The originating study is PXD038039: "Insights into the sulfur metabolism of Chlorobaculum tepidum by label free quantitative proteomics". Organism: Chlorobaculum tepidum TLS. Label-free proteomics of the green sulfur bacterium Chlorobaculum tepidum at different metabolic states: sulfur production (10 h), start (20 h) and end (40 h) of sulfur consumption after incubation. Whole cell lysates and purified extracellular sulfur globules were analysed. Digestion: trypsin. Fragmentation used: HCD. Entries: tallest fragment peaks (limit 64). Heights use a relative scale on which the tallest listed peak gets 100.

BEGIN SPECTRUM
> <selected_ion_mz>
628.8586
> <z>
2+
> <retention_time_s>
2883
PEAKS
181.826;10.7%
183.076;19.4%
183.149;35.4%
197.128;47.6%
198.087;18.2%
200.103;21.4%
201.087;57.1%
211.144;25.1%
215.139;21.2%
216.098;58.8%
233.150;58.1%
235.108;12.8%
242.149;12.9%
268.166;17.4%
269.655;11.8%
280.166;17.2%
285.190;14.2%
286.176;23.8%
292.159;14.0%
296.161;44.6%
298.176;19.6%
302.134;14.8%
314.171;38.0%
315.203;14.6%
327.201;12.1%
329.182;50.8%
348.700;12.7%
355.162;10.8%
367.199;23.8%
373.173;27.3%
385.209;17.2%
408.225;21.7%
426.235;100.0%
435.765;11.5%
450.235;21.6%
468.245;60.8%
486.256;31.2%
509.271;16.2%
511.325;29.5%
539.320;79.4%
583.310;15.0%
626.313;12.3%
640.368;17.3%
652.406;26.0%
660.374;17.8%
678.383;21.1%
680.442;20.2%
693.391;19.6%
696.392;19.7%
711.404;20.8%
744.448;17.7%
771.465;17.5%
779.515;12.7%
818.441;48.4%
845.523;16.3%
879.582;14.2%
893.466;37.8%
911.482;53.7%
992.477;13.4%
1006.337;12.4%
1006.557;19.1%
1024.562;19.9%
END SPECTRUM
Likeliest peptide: EAIATPISQIIT (99%)
Mods: none
Chemical formula: C56H97N13O19
Calculated mass: 1255.7024 Da
Error: +0.2 ppm
Share of listed intensity explained: 55%
Observed mass: 1255.703 Da
Assignments:
* 426.235 = internal PISQ
* 539.320 = internal PISQI
* 468.245 = b_5-H2O
* 233.150 = y_2
* 201.087 = b_2
* 911.482 = b_9
* 329.182 = internal ISQ
* 296.161 = b_3-H2O
* 314.171 = b_3
* 893.466 = b_9-H2O
* 486.256 = b_5
* 652.406 = internal PISQII
* 367.199 = b_4-H2O
* 286.176 = a_3
* 215.139 = y_2-H2O
* 678.383 = b_7-H2O
* 1024.562 = b_10
* 696.392 = b_7
* 298.176 = internal PIS
* 183.076 = b_2-H2O
* 1006.557 = b_10-H2O
* 771.465 = y_7
* 280.166 = internal PIS-H2O
* 385.209 = b_4
* 583.310 = b_6